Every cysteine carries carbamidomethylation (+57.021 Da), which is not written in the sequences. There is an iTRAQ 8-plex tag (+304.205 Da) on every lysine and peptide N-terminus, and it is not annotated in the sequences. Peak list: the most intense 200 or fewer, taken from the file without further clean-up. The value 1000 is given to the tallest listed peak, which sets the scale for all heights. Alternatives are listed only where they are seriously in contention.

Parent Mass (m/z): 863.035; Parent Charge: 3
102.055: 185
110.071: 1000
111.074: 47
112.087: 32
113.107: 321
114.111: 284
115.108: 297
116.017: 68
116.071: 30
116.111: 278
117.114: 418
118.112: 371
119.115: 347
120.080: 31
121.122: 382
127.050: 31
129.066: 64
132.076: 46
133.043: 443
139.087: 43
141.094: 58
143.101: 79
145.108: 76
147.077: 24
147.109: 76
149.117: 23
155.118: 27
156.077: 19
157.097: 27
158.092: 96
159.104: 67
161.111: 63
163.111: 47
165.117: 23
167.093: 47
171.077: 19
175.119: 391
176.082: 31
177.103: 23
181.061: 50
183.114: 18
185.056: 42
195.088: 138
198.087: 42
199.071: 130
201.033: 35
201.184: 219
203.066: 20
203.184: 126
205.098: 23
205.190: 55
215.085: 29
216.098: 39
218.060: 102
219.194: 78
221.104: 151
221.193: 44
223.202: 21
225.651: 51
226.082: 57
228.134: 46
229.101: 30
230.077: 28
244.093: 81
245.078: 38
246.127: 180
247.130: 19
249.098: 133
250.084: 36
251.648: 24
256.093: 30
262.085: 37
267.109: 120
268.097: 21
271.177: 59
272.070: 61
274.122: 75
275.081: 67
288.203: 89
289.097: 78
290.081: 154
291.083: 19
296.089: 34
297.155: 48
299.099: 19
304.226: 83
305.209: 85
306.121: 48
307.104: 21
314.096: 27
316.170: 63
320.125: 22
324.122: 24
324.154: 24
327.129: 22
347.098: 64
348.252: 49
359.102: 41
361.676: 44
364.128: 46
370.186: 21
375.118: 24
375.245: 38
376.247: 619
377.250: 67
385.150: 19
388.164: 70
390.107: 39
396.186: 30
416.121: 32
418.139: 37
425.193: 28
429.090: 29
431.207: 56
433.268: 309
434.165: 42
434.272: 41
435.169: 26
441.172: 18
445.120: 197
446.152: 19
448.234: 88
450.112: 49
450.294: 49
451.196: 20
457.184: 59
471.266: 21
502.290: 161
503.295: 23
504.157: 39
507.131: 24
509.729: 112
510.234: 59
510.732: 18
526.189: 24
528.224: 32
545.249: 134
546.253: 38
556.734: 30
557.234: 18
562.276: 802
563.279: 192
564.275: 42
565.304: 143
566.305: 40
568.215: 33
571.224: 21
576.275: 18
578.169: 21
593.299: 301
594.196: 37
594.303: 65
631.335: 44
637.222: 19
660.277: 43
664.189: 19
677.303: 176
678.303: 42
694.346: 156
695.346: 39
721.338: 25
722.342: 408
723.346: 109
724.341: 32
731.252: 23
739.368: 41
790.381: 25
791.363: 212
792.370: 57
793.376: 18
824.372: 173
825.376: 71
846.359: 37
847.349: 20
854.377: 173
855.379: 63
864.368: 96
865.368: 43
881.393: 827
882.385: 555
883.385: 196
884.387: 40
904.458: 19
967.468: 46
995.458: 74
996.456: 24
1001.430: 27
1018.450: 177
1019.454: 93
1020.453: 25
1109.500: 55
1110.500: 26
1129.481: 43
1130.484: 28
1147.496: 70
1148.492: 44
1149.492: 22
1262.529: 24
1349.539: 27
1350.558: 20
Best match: AGCECLNESDEHGFDNCLR, confident
Calculated monoisotopic mass: 2586.0840 Da
Matched intensity: 74%
Backbone bonds with an ion: 16 of 18
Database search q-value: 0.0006
From protein: Thioredoxin-like protein 1 (Txnl1, Q920J4)
Neutral mass: 2586.083 Da
Stretches of unproven order: C5-L6, E8-S9
Fragment annotation: 175.119 [y1+], 288.203 [y2+], 448.234 [y3+], 562.276 [y4+], 677.303 [y5+], 824.372 [y6+], 881.393 [y7+], 1018.450 [y8+], 509.729 [y8++], 1147.496 [y9+], 1262.529 [y10+], 376.247 [b1+], 433.268 [b2+], 593.299 [b3+], 722.342 [b4+], 995.458 [b6+], 1109.500 [b7+], 158.092 [y1-NH3+], 271.177 [y2-NH3+], 431.207 [y3-NH3+], 545.249 [y4-NH3+], 660.277 [y5-NH3+], 1001.430 [y8-NH3+], 1129.481 [y9-H2O+], 348.252 [a1+], 565.304 [a3+], 694.346 [a4+], 967.468 [a6+], 167.093 [int(HG-CO)], 177.103 [int(GF-CO)], 185.056 [int(SD-H2O)], 195.088 [int(HG)], 203.066 [int(SD)], 205.098 [int(GF)], 216.098 [int(NE-CO)], 218.060 [int(GC)], 226.082 [int(NE-H2O)], 228.134 [int(LN)], 230.077 [int(DN)], 244.093 [int(NE)], 245.078 [int(DE)], 246.127 [int(CL-CO)], 249.098 [int(EH-H2O)], 262.085 [int(CE-CO)], 267.109 [int(EH)], 272.070 [int(CE-H2O)], 274.122 [int(CL)], 275.081 [int(NC)], 290.081 [int(CE)], 320.125 [int(GFD)], 347.098 [int(GCE)], 388.164 [int(CLN)], 390.107 [int(DNC)], 434.165 [int(GFDN)], 446.152 [int(NESD)], 450.112 [int(CEC)], 457.184 [int(HGFD)], 507.131 [int(GCEC)], 102.055 [imm E], 110.071 [imm H], 112.087 [imm R-NH3], 133.043 [imm C(cam)], 305.209 [cleaved tag], 113.107 [reporter ion], 114.111 [reporter ion], 115.108 [reporter ion], 116.111 [reporter ion], 117.114 [reporter ion], 118.112 [reporter ion], 119.115 [reporter ion], 121.122 [reporter ion], 111.074 [imm H isotope], 247.130 [int(CL-CO) isotope], 291.083 [int(CE) isotope], 377.250 [b1+ isotope], 434.272 [b2+ isotope], 435.169 [int(GFDN) isotope], 510.234 [y8++ isotope], 510.732 [y8++ 2nd isotope], 546.253 [y4-NH3+ isotope], 563.279 [y4+ isotope], 564.275 [y4+ 2nd isotope], 566.305 [a3+ isotope], 594.303 [b3+ isotope], 678.303 [y5+ isotope], 695.346 [a4+ isotope], 723.346 [b4+ isotope], 724.341 [b4+ 2nd isotope], 825.376 [y6+ isotope], 882.385 [y7+ isotope], 883.385 [y7+ 2nd isotope], 884.387 [y7+ 3rd isotope], 996.456 [b6+ isotope], 1019.454 [y8+ isotope], 1020.453 [y8+ 2nd isotope], 1110.500 [b7+ isotope], 1130.484 [y9-H2O+ isotope], 1148.492 [y9+ isotope], 1149.492 [y9+ 2nd isotope]

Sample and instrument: Sample source (organism): Rattus rattus. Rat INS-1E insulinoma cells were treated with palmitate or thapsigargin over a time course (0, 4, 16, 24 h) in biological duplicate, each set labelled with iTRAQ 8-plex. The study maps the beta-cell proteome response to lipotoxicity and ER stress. The sample: material: INS-1E insulinoma cells; strain: INS-1E. Proteolytic enzyme: trypsin. These are HCD spectra acquired on LTQ Orbitrap Velos.